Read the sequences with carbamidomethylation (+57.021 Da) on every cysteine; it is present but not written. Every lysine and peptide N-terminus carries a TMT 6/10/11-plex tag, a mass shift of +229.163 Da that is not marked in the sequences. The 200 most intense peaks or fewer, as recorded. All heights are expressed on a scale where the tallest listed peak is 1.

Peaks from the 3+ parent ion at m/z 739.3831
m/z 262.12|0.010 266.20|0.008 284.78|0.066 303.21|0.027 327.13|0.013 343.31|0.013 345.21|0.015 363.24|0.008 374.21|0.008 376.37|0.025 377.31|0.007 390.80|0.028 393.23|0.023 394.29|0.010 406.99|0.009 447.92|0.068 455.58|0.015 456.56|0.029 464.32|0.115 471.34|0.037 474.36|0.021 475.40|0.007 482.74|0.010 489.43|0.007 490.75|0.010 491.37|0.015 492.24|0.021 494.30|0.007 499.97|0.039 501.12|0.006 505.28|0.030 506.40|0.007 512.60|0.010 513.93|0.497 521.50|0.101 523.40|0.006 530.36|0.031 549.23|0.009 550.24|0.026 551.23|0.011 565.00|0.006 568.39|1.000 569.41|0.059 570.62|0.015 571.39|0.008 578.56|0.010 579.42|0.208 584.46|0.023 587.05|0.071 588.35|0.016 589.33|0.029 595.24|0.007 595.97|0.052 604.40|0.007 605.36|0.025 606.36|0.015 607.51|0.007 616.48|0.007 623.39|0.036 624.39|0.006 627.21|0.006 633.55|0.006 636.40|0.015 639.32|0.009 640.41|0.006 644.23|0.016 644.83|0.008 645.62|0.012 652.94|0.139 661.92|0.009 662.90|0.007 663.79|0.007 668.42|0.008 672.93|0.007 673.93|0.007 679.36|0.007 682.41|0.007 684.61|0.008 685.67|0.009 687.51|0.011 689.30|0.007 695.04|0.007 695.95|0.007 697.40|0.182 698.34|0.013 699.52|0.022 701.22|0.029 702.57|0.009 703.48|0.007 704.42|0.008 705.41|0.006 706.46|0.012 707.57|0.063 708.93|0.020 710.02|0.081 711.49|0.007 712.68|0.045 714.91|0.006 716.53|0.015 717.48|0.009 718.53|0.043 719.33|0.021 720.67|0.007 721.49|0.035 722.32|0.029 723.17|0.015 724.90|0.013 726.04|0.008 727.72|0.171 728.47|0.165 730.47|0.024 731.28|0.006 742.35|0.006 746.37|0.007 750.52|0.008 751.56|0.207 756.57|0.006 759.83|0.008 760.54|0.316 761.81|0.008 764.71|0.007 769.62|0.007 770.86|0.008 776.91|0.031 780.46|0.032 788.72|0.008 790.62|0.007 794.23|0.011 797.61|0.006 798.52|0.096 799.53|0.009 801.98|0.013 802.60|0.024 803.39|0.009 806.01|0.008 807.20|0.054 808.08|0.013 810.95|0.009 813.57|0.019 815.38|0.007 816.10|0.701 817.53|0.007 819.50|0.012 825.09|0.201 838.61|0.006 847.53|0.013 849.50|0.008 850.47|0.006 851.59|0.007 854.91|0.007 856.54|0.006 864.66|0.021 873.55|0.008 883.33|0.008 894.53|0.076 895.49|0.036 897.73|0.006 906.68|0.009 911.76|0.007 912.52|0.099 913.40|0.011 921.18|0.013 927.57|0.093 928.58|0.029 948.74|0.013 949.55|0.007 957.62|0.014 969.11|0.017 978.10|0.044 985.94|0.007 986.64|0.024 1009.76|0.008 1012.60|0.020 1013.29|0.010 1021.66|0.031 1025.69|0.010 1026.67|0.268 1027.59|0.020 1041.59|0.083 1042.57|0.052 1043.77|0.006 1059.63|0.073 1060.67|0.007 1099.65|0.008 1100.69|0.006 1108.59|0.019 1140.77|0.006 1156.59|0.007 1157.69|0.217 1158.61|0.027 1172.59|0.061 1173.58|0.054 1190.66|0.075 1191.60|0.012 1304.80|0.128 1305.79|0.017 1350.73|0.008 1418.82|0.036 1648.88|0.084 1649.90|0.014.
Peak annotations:
284.78 → y6²⁺
303.21 → y3
447.92 → y9-H2O²⁺
464.32 → b6²⁺
471.34 → y5
513.93 → b7²⁺
521.50 → y10-H2O²⁺
530.36 → y10²⁺
568.39 → y6
569.41 → y6 13C
579.42 → b8²⁺
584.46 → b3
595.97 → y11²⁺
652.94 → b9²⁺
697.40 → y7
698.34 → y7 13C
699.52 → b4
710.02 → b10²⁺
751.56 → b11-H2O²⁺
760.54 → b11²⁺
780.46 → y8-H2O
798.52 → y8
799.53 → y8 13C
816.10 → b12-H2O²⁺
825.09 → b12²⁺
864.66 → b13-H2O²⁺
894.53 → y9-H2O
912.52 → y9
913.40 → y9 13C
927.57 → b6
1021.66 → b17²⁺
1026.67 → b7
1027.59 → b7 13C
1041.59 → y10-H2O
1059.63 → y10
1060.67 → y10 13C
1157.69 → b8
1158.61 → b8 13C
1172.59 → y11-H2O
1190.66 → y11
1191.60 → y11 13C
1304.80 → b9
1305.79 → b9 13C
1418.82 → b10
1648.88 → b12
1649.90 → b12 13C
Assignment: LLQDNNVMFNTEPPAGAR (confidence 0.99)
Modified residues: only the fixed ones; Chemical formula: C93[13C]4H155N26[15N]O30S; Mass error: +0.7 ppm; Matched intensity: 70%; Bonds covered: 12 of 17; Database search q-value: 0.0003; Protein: E3 ubiquitin-protein ligase RNF31 (RNF31, Q96EP0); Taxon: Homo sapiens; Observed mass: 2215.127 Da; Order not shown by the fragments: L1-Q3, P14-A15, G16-A17

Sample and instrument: This one is from Homo sapiens. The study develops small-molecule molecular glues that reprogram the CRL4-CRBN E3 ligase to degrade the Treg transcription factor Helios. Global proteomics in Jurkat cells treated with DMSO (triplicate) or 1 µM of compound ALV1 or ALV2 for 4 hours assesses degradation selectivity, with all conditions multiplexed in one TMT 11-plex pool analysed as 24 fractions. Experimental condition: run type: fraction series; strain: Jurkat; material: cells; health: T-cell acute lymphoblastic leukemia cell line; time: 4 hours; tmt channels: vehicle (DMSO) x3, ALV1 1 µM, ALV2 1 µM; fraction: 13. Digestion was done with trypsin. Instrument: Orbitrap Fusion Lumos, CID. Low-resolution MS/MS; allow 0.5 m/z on fragment masses.